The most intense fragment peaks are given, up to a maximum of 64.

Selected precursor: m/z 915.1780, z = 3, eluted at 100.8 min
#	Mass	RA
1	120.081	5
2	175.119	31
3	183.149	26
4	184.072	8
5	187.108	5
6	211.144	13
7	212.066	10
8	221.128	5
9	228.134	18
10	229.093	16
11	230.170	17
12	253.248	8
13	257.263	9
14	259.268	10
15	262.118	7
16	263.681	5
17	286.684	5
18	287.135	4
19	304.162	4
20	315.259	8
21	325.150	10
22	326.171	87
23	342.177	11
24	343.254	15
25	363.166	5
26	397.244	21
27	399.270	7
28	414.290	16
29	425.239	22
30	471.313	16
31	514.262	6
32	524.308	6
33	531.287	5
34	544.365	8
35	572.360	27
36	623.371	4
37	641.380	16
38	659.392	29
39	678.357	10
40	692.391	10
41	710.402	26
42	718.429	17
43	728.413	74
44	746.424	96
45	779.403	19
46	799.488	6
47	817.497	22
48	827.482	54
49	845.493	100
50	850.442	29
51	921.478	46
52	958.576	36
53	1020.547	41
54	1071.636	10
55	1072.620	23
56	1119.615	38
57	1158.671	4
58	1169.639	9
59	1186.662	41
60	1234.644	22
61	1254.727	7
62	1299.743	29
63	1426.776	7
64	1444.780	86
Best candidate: [TMT6plex]-LAGTSSVINNLPLDVVAATFNLQ[Deamidated]R, probability 0.95
Error: +0.1 ppm | Intensity explained: 88% | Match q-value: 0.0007 | Measured neutral mass: 2742.512 Da
Annotation:
imm(F)	120.081
y1	175.119
internal LP-CO	183.149
internal SV	187.108
internal LP	211.144
internal IN	228.134
internal NN	229.093
whole tag	230.170
internal FN	262.118
y2-NH3	287.135
y2	304.162
a1	315.259
internal PLD	326.171
internal INN	342.177
b1	343.254
internal TFN	363.166
b2	414.290
internal PLDV	425.239
b3	471.313
y4-NH3	514.262
internal PLDVV	524.308
y4	531.287
a4	544.365
b4	572.360
b5-H2O	641.380
b5	659.392
y5	678.357
a6	718.429
b6-H2O	728.413
b6	746.424
y6	779.403
a7	817.497
b7-H2O	827.482
b7	845.493
y7	850.442
y8	921.478
b8	958.576
y9	1020.547
b9	1072.620
y10	1119.615
a10	1158.671
b10-NH3	1169.639
b10	1186.662
y11	1234.644
b11	1299.743
y13-H2O	1426.776
y13	1444.780

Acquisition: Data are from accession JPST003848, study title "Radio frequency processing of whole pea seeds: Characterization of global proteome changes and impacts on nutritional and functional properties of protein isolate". Sampled organism(s): Lathyrus oleraceus subsp. oleraceus. The peptides come from proteins digested with trypsin. Mass spectrometer: Q Exactive.